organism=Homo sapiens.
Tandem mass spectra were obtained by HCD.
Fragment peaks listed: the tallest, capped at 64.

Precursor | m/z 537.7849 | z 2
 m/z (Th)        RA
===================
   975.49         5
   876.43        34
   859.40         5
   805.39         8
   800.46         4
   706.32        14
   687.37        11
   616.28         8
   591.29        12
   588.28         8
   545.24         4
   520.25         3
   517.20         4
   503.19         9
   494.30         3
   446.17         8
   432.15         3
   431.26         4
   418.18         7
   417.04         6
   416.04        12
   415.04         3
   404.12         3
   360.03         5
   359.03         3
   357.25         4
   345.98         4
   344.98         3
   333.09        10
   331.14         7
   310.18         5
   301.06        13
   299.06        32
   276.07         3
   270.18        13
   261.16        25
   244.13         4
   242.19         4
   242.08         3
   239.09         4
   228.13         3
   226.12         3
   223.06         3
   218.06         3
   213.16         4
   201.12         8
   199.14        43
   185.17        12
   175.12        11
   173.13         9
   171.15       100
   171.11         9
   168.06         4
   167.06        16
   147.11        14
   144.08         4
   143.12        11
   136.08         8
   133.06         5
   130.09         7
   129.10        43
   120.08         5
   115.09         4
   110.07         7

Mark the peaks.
{"y1": 133.06, "VA-CO internal": 143.12, "VA internal": 171.11, "a2": 171.15, "b2": 199.14, "C[Carbamidomethyl]G internal": 218.06, "a3": 242.19, "y2-NH3": 244.13, "y2": 261.16, "b3": 270.18, "DC[Carbamidomethyl] internal": 276.07, "C[Carbamidomethyl]GI internal": 331.14, "DC[Carbamidomethyl]G internal": 333.09, "y4": 431.26, "VDC[Carbamidomethyl]G internal": 432.15, "AVDC[Carbamidomethyl] internal": 446.17, "y5": 591.29, "y6": 706.32, "y7": 805.39, "y8-NH3": 859.40, "y8": 876.43, "y9": 975.49}

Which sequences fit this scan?
VVAVDC[Carbamidomethyl]GIKN
Estimated confidence: high, 99%

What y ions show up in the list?
y1, y2, y4, y5, y6, y7, y8 and y9.

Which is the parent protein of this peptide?
Carbamoyl-phosphate synthase [ammonia], mitochondrial (CPS1, P31327), residues 220 to 229.

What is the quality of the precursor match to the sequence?
A theoretical m/z of 537.7842 puts the error at +1.2 ppm.

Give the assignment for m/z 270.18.
The identity of the m/z 270.18 peak is b3: the first 3 residues (VVA), charge 1+.